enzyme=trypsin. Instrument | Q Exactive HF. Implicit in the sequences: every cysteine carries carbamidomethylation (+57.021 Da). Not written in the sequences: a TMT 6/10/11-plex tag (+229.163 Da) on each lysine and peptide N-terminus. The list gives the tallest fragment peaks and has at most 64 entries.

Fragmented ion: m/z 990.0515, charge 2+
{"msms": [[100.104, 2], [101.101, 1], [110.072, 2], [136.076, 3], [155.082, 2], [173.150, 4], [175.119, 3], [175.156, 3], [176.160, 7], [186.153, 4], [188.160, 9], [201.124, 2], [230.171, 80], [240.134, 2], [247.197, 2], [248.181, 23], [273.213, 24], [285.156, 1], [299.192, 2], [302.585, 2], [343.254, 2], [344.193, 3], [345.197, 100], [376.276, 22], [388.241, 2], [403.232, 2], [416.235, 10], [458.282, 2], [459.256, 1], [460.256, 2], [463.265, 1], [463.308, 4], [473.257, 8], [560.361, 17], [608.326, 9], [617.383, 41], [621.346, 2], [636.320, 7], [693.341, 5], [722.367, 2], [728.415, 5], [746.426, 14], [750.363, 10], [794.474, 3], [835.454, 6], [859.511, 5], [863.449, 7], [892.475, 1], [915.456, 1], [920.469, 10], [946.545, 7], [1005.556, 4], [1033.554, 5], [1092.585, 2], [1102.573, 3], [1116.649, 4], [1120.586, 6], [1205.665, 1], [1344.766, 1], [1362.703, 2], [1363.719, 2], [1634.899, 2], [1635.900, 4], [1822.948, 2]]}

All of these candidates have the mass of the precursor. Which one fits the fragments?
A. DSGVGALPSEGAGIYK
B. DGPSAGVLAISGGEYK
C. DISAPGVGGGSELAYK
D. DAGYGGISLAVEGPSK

Best fit: D
Matches (b and y ions) = 3 for A, 3 for B, 5 for C and 15 for D.

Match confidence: secure, 99%
Interpreted peaks: y1 at 376.28, y2 at 463.31, y3 at 560.36, y4 at 617.38, y5 at 746.43, y9 at 1116.65, y15 at 1634.90, b1 at 345.20, b2 at 416.24, b3 at 473.26, b4 at 636.32, b5 at 693.34, b6 at 750.36, b7 at 863.45, b12 at 1362.70, y5-18 at 728.42, a2 at 388.24, a4 at 608.33, a6 at 722.37, a7 at 835.45, internal GP at 155.08, internal IS at 201.12, imm Y at 136.08, whole tag at 230.17, y15 M+1 at 1635.90